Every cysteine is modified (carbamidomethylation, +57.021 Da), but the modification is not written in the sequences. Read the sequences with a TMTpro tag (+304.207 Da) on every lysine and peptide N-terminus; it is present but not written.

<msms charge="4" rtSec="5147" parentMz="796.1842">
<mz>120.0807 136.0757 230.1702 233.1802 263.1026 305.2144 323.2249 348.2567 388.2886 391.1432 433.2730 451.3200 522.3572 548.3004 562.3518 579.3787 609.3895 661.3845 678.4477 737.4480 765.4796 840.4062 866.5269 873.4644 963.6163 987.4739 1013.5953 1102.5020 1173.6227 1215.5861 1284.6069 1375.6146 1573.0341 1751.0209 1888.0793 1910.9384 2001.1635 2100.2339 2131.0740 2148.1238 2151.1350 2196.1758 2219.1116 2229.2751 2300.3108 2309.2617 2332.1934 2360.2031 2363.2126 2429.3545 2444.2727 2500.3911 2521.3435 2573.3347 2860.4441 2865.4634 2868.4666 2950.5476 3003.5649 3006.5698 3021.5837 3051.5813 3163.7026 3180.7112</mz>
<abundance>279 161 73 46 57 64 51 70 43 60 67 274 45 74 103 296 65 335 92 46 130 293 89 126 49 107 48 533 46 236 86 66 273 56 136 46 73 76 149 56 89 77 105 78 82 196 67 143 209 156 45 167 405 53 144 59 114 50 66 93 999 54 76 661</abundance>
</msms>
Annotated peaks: 451.3200 = y1+; 522.3572 = y2+; 609.3895 = y3+; 737.4480 = y4+; 963.6163 = y6+; 2196.1758 = y14+; 2309.2617 = y15+; 2521.3435 = y17+; 433.2730 = b1+; 661.3845 = b3+; 873.4644 = b5+; 2219.1116 = b14+; 2332.1934 = b15+; 2573.3347 = b17+; 120.0807 = imm F; 305.2144 = intact tag
Peptide call: QIDPDLGSQEDFKDLLQSAK, carrying a sodium ion in place of a proton (+21.982 Da) at an undetermined site
Probability correct: 90%
Precursor neutral mass: 3180.708 Da

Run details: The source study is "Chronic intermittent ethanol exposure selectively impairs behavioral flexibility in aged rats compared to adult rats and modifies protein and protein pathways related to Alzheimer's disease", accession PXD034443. Sample origin: Rattus norvegicus. Sample details: material: hippocampus; time: aged (70 weeks old at start); tmt mix: ethanol gavage and water gavage rats; fraction: 1. Peptides were generated by digestion with trypsin. Source instrument: Q Exactive HF.